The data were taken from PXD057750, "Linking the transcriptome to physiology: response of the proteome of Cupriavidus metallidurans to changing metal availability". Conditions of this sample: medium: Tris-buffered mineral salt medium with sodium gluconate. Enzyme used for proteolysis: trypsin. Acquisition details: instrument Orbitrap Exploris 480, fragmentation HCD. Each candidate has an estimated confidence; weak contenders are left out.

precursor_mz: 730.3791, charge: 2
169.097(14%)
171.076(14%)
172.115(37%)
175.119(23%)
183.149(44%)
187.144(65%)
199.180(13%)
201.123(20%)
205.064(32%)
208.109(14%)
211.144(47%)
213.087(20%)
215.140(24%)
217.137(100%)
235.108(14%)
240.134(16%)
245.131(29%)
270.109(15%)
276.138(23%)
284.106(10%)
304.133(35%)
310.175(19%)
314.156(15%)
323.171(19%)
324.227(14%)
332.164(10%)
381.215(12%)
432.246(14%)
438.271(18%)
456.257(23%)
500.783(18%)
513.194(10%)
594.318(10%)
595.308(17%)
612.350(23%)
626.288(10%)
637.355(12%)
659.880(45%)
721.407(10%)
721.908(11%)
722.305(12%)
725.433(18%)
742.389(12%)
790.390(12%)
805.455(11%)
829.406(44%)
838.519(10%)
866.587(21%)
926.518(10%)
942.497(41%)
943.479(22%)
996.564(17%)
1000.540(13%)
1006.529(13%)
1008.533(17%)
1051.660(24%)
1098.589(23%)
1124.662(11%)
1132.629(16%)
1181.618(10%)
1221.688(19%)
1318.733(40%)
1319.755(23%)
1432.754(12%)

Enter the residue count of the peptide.
Number of residues: 13.

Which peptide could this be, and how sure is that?
TLM(+15.99)GVISFYDVAK
ID confidence: very strong

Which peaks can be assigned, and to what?
432.246,y4
595.308,y5
742.389,y6
829.406,y7
942.497,y8
1098.589,y10
215.140,b2
201.123,y2-17
1181.618,y11-64
187.144,a2

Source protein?
CBS domain-containing protein (Rmet_1135, Q1LPA5), residues 110 to 122.